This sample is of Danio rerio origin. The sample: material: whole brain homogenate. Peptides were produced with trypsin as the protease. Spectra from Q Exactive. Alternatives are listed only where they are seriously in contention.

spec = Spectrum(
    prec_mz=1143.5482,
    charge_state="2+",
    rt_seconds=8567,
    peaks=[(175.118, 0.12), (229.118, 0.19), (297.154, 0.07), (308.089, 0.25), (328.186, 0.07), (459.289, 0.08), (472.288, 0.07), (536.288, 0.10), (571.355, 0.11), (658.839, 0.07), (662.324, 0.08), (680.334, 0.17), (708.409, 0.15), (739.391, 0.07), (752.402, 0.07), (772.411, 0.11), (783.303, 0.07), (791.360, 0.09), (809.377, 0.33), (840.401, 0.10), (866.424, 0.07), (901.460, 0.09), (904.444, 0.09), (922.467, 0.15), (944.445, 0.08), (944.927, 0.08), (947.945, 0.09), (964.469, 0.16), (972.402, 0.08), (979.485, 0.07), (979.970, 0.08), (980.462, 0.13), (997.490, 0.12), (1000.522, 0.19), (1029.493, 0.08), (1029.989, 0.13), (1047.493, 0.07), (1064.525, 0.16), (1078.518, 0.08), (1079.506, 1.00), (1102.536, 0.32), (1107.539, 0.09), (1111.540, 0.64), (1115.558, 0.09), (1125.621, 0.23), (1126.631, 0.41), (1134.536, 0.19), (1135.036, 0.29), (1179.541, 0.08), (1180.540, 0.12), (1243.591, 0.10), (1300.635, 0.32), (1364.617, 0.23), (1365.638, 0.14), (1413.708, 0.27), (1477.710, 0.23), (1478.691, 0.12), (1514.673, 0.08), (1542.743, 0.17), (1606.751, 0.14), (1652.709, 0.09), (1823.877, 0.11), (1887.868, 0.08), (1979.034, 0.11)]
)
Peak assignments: 1111.540: p-CH4SO^2+, 809.377: b8, 1300.635: y11-CH4SO, 1135.036: p-NH3^2+, 1413.708: y12-CH4SO, 1477.710: y12, 1364.617: y11, 1000.522: y8-CH4SO, 229.118: b2, 1134.536: p-H2O^2+, 680.334: b7, 1542.743: y13-CH4SO, 1064.525: y8, 708.409: y6-CH4SO, 922.467: b9, 1606.751: y13, 1029.989: y18^2+ 13C, 175.118: y1, 997.490: y18-CH4SO^2+, 772.411: y6, 571.355: y5-CH4SO, 536.288: y4, 791.360: b8-H2O, 1107.539: b11, 901.460: y7, 904.444: b9-H2O, 1029.493: y18^2+, 662.324: b7-H2O, 1514.673: b14, 944.445: y16^2+, 1179.541: y9, 979.970: y17^2+, 1887.868: y16, 472.288: y4-CH4SO, 979.485: b10, 328.186: b3, 1047.493: y8-NH3
Match: EVVAGSHELGQDYEHVTM[Oxidation]LR
Reliability: high
Molecular formula: C97H152N28O34S
Matched intensity: 57%
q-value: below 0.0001
Protein: Spectrin beta chain (sptbn2, A0AB32TRJ9)
Protein positions: 1725-1744
Taxon: Danio rerio
Precursor neutral mass: 2285.082 Da
Residues the ladder does not order: E1-V2, G5-H7, H15-V16, T17-L19